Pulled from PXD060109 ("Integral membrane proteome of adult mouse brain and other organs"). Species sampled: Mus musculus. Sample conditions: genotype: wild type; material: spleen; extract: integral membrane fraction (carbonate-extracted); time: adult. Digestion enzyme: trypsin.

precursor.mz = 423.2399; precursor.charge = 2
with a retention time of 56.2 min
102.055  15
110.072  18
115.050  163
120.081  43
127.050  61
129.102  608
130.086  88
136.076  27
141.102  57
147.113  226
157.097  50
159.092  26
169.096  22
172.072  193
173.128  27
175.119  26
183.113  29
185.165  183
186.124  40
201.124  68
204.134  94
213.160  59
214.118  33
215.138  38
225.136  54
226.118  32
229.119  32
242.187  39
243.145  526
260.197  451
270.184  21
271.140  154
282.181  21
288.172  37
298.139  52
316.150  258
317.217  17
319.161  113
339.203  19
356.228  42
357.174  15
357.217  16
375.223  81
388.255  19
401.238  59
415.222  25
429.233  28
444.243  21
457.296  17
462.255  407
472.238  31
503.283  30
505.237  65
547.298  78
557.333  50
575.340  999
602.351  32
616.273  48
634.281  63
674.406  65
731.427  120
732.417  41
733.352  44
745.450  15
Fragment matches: 147.113: y1 +K, 260.197: y2 +L, 375.223: y3 +D, 462.255: y4 +S, 575.340: y5 +I, 288.172: y5++, 674.406: y6 +V, 731.427: y7 +G, 115.050: b2 +GG, 172.072: b3 +G, 271.140: b4 +V, 129.102: y1-H2O, 130.086: y1-NH3, 242.187: y2-H2O, 444.243: y4-H2O, 557.333: y5-H2O, 243.145: a4, 157.097: int GV, 173.128: int IS-CO, 183.113: int IS-H2O, 185.165: int VI-CO, 201.124: int IS, 213.160: int VI, 214.118: int GGV, 229.119: int DL, 298.139: int ISD-H2O, 316.150: int ISD, 415.222: int VISD, 429.233: int ISDL
ID: GGGVISDLK [secure]
PTMs: none | Molecular formula: C36H64N10O13 | Theoretical neutral mass: 844.4654 Da | Explained intensity: 79% | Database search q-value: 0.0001 | Protein: CD177 antigen (Cd177, Q8R2S8) | Protein positions: 355-363 | Species: Mus musculus | Neutral mass: 844.465 Da | Order not fixed by the main ion series: none